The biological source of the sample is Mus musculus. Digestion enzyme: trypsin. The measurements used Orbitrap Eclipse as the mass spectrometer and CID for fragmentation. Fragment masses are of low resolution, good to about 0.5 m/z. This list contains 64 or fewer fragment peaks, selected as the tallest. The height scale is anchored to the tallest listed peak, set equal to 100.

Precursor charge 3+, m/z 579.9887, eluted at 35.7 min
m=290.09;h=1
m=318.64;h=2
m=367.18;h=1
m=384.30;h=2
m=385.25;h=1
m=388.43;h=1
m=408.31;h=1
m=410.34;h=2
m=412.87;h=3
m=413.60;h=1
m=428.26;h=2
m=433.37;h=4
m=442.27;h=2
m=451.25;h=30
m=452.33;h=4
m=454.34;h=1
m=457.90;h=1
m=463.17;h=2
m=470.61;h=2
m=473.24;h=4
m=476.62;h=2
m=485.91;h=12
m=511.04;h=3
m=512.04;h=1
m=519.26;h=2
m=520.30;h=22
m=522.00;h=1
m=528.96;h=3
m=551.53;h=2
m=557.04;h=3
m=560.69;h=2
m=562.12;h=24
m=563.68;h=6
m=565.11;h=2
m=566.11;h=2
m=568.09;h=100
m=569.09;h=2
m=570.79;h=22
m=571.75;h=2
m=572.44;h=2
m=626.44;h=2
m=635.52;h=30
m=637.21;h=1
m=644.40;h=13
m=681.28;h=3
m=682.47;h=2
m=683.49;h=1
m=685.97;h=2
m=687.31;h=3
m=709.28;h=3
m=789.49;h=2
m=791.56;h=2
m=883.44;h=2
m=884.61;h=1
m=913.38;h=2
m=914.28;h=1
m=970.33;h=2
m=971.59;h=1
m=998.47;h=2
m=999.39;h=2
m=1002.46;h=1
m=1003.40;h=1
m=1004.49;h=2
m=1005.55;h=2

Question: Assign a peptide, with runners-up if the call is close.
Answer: [+304.2071]-YQSSLSSTEK[+304.2071]
Confidence: 99%

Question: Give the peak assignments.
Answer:
  451.25 y1
  681.28 y3
  428.26 y5++
  883.44 b5
  485.91 b6++
  644.40 b9++
  520.30 b7-H2O++
  570.79 b8-H2O++
  568.09 a2
  635.52 b9-H2O++ or y9++
  452.33 y1 13C
  884.61 b5 13C

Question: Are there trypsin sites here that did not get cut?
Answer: It has none.

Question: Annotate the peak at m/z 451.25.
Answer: Ion y1 is the peak at m/z 451.25: the last residue (K), charge 1+.